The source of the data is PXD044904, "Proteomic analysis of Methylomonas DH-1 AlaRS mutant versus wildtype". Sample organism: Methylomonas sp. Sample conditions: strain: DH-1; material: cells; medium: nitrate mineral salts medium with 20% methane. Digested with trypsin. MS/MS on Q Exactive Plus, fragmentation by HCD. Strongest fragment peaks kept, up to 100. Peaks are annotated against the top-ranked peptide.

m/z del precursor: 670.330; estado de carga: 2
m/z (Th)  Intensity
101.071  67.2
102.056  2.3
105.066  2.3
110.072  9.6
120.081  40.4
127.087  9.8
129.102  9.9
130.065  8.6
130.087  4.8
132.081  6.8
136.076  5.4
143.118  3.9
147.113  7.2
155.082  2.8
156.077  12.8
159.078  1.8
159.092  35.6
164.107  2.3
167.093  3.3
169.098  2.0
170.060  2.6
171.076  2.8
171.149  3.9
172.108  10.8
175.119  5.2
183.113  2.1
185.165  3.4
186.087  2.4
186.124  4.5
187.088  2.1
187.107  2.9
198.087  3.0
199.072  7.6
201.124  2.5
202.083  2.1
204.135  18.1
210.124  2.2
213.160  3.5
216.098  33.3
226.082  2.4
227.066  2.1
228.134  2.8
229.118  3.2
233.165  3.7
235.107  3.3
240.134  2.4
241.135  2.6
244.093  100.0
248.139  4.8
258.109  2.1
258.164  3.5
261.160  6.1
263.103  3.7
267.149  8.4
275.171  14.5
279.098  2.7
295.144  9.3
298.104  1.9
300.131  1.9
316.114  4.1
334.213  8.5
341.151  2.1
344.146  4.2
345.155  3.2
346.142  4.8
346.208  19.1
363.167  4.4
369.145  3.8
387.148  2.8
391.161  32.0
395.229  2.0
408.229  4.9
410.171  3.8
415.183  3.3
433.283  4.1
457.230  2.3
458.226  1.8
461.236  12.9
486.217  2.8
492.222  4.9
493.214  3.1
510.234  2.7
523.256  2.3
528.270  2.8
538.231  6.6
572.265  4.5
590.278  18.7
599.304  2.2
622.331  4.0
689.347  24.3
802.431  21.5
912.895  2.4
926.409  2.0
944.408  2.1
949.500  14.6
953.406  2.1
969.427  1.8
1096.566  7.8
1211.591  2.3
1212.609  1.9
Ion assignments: 147.113: y1; 204.135: y2; 275.171: y3; 346.208: y4; 461.236: y5; 590.278: y6; 689.347: y7; 802.431: y8; 949.500: y9; 1096.566: y10; 1211.591: y11; 244.093: b2; 391.161: b3; 538.231: b4; 129.102: y1-H2O; 130.087: y1-NH3; 186.124: y2-H2O; 187.107: y2-NH3; 572.265: y6-H2O; 226.082: b2-H2O; 101.071: a1; 216.098: a2; 363.167: a3; 510.234: a4; 185.165: LV-CO internal; 201.124: VE-CO internal; 213.160: LV internal; 229.118: VE internal; 233.165: FL-CO internal; 235.107: DF-CO internal; 258.109: DAA internal; 261.160: FL internal; 263.103: DF internal; 267.149: FF-CO internal; 295.144: FF internal; 298.104: EDA-H2O internal; 316.114: EDA internal; 344.146: VED internal; 387.148: EDAA internal; 408.229: FFL internal; 410.171: DFF internal; 415.183: VEDA internal; 457.230: LVED internal; 523.256: DFFL internal; 102.056: E immonium; 120.081: F immonium
Top candidate: (cam)-ADFFLVEDAAGK 0.85
Modified residues: carbamidomethylation on the N-terminus | Formula: C61H90N14O20 | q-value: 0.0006 | Neutral mass: 1338.645 Da | Residues the ladder does not order: none